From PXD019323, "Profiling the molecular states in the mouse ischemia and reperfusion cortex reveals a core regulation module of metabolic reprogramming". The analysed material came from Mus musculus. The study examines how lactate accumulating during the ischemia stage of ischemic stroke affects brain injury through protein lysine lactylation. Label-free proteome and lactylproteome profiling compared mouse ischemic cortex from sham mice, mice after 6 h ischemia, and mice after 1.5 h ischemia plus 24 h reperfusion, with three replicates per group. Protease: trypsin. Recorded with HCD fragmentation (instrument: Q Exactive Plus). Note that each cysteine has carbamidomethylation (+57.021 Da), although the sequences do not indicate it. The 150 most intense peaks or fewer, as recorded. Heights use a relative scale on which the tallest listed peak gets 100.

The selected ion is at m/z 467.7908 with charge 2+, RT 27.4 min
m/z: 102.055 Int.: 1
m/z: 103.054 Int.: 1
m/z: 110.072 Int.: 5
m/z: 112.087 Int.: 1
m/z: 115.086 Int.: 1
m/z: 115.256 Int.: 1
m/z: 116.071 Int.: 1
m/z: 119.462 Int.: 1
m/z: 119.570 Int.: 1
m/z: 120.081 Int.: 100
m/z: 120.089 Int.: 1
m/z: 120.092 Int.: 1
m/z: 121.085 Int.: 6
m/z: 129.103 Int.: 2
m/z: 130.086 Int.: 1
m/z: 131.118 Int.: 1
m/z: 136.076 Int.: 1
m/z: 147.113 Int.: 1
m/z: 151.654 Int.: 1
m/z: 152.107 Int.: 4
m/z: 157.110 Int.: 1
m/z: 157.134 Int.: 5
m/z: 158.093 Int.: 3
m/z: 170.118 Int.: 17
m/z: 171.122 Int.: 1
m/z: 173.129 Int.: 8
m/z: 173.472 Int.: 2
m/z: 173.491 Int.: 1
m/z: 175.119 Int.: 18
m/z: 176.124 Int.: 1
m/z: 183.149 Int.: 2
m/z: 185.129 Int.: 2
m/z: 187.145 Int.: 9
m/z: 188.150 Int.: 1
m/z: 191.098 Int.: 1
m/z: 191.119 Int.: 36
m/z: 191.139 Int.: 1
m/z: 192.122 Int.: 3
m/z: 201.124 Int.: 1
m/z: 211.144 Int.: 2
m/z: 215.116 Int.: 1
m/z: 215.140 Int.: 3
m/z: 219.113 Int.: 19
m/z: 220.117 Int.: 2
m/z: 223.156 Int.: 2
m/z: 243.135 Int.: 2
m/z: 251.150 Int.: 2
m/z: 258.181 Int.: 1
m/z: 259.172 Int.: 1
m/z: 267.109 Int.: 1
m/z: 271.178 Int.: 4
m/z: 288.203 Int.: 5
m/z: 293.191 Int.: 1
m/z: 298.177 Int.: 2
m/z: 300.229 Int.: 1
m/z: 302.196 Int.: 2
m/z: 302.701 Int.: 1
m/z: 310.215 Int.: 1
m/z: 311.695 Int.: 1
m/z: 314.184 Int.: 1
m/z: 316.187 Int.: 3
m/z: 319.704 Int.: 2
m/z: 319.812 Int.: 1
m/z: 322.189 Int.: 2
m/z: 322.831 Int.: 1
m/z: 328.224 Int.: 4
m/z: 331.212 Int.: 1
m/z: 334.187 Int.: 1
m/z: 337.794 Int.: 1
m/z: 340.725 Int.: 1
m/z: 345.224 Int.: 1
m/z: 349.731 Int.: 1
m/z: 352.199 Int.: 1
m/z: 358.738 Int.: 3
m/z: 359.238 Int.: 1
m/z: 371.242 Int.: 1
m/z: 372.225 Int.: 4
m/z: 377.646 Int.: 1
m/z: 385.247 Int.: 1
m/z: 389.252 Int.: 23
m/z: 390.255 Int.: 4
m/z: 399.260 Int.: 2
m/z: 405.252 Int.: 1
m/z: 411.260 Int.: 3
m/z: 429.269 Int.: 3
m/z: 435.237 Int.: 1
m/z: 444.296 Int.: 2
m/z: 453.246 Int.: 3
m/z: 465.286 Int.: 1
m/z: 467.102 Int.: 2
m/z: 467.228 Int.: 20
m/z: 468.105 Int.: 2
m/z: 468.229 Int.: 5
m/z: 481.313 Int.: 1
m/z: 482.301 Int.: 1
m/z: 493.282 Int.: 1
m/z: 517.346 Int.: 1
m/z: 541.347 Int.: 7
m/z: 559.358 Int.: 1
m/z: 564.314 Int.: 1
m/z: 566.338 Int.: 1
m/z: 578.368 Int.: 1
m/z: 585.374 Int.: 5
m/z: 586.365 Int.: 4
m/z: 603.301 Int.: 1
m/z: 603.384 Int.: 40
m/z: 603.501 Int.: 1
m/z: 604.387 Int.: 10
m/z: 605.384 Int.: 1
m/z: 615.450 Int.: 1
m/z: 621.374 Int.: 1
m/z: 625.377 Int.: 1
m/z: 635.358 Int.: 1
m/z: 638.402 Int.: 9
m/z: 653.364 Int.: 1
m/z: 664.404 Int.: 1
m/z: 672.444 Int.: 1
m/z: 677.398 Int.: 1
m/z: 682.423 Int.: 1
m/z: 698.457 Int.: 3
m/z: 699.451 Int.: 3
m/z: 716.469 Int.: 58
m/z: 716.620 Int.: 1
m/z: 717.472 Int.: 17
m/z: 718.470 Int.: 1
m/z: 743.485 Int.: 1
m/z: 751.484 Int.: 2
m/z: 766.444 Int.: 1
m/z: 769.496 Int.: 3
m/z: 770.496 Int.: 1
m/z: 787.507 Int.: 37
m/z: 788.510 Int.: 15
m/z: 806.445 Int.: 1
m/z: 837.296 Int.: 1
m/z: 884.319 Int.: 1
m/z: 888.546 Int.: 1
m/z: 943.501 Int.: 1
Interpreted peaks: 175.12 -> y1 +R; 288.20 -> y2 +L; 389.25 -> y3 +T; 603.38 -> y4 +K(hib); 302.20 -> y4 2+; 716.47 -> y5 +L; 358.74 -> y5 2+; 787.51 -> y6 +A; 219.11 -> b2 +FA; 157.11 -> y1-H2O; 158.09 -> y1-NH3; 271.18 -> y2-NH3; 371.24 -> y3-H2O; 372.23 -> y3-NH3; 585.37 -> y4-H2O; 293.19 -> y4-H2O 2+; 698.46 -> y5-H2O; 349.73 -> y5-H2O 2+; 769.50 -> y6-H2O; 385.25 -> y6-H2O 2+; 314.18 -> b3-H2O; 191.12 -> a2; 157.13 -> int(AL-CO); 185.13 -> int(AL); 187.15 -> int(TL-CO); 215.14 -> int(TL); 298.18 -> int(K(hib)T-H2O); 300.23 -> int(LK(hib)-CO); 316.19 -> int(K(hib)T); 328.22 -> int(LK(hib)); 399.26 -> int(ALK(hib)); 411.26 -> int(LK(hib)T-H2O); 429.27 -> int(LK(hib)T); 112.09 -> immonium R-NH3; 120.08 -> immonium F; 121.09 -> immonium F isotope; 176.12 -> y1 isotope; 188.15 -> int(TL-CO) isotope; 192.12 -> a2 isotope; 220.12 -> b2 isotope; 302.70 -> y4 2+ isotope; 359.24 -> y5 2+ isotope; 390.26 -> y3 isotope; 604.39 -> y4 isotope; 717.47 -> y5 isotope; 718.47 -> y5 2nd isotope; 770.50 -> y6-H2O isotope; 788.51 -> y6 isotope
Assignment: FALK(hib)TLR
Assignment confidence: very likely, 90%
Could also be: none
Modified residues: hydroxyisobutyrylation on K4; Chemical formula: C44H75N11O11; Calculated mass: 933.5648 Da; Mass error: +2.5 ppm; Intensity explained: 74%; Cleavages seen: 6 of 6; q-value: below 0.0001; Source protein: Large ribosomal subunit protein uL30 (Rpl7, P14148); Organism: Mus musculus